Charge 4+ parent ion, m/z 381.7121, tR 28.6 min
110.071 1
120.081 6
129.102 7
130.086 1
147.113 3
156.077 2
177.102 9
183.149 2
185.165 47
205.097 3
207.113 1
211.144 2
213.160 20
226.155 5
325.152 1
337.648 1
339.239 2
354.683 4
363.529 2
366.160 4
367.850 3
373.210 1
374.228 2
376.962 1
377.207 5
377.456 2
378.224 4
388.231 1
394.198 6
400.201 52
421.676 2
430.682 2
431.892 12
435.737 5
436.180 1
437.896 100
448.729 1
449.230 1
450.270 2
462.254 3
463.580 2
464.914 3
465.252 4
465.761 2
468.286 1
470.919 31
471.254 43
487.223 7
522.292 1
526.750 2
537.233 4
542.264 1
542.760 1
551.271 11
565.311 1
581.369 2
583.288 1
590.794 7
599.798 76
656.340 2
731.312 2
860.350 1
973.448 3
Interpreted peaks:
110.07,imm. H
129.10,y1-H2O
130.09,y1-NH3
147.11,y1
183.15,int LP-CO
185.17,a2
211.14,int LP
213.16,b2
226.16,int PK
325.15,y8^3+
337.65,y5^2+
339.24,int LPK
366.16,y6^2+
367.85,y9^3+
377.21,precursor-H2O^4+
377.46,precursor-NH3^4+
400.20,y10^3+
421.68,y7-H2O^2+
430.68,y7^2+
437.90,y11^3+
470.92,y12^3+
471.25,y12^3+ 13C
487.22,y8^2+
537.23,y4
542.26,y9-H2O^2+
542.76,y9-NH3^2+
551.27,y9^2+
590.79,y10-H2O^2+
599.80,y10^2+
656.34,y11^2+
731.31,y6
860.35,y7
973.45,y8
Sequence: LVLPKLEGHTC[Carbamidomethyl]EK
Certainty: confident, 99%
Molecular formula: C67H114N18O20S
Stretches of unproven order: T10-E12

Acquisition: Conditions of this sample: run type: standard. Fragmentation type: HCD. The sample consists of synthetic peptides.